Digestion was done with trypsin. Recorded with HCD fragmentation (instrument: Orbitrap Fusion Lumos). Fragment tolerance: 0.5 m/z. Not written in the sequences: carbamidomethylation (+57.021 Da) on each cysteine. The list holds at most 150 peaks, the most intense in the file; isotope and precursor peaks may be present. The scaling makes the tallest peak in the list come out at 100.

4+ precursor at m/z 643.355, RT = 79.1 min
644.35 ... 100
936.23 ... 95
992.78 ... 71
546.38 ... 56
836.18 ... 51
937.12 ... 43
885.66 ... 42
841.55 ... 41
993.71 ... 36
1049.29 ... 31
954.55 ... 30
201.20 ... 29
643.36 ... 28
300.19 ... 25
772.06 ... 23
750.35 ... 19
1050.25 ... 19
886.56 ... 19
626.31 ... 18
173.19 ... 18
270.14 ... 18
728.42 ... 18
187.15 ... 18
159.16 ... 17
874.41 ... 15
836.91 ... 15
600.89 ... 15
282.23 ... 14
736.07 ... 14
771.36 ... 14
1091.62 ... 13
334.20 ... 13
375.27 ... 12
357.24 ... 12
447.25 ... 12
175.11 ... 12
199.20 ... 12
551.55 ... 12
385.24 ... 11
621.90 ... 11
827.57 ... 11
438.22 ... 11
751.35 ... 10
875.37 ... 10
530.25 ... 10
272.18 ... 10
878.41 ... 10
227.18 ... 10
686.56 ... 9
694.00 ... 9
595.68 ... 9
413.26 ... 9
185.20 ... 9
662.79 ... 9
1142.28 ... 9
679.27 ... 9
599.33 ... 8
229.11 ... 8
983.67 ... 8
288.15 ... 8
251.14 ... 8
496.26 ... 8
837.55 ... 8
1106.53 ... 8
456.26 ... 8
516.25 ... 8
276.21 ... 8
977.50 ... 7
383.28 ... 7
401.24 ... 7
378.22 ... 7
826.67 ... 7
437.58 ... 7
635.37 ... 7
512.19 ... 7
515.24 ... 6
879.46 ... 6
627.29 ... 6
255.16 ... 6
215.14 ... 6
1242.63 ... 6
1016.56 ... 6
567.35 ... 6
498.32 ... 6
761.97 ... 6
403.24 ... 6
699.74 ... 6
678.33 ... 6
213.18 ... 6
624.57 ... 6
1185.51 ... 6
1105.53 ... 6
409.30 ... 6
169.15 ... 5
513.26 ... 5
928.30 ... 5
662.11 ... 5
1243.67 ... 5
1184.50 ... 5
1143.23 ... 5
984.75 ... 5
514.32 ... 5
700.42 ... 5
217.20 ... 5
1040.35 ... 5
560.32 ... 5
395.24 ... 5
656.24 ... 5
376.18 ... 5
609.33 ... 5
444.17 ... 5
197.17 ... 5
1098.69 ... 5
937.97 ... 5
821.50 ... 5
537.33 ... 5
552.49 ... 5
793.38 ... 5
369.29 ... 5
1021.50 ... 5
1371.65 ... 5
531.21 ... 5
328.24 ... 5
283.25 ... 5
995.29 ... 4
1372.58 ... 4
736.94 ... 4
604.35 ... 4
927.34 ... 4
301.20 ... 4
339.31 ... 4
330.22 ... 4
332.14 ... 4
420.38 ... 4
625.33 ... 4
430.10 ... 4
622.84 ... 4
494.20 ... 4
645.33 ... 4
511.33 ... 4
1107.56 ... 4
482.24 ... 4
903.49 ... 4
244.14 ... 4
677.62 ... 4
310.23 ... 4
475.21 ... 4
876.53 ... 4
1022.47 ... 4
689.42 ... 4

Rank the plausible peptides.
SSISVILTVEAVEHQVKPMFVEK, probability 99%

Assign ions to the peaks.
175.11 b2; 270.14 b3-18; 276.21 y2; 288.15 b3; 357.24 y3-18 or b4-18; 375.27 y3 or b4; 456.26 b5-18; 621.90 y10^2+; 635.37 y5-18; 686.56 y11^2+; 700.42 b7; 736.07 y12^2+; 750.35 y6; 751.35 y6 M+1; 771.36 y13^2+; 836.18 y14^2+; 878.41 y7; 879.46 y7 M+1; 885.66 y15^2+; 936.23 y16^2+; 977.50 y8; 992.78 y17^2+; 1049.29 y18^2+; 1105.53 y9; 1142.28 y20^2+; 1242.63 y10; 1243.67 y10 M+1; 1371.65 y11; 1372.58 y11 M+1

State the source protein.
Titin (TTN, Q8WZ42), residues 1539 to 1561.

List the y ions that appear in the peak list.
y2, y6, y7, y8, y9, y10, y11, y12, y13, y14, y15, y16, y17, y18 and y20.

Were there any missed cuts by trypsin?
None present.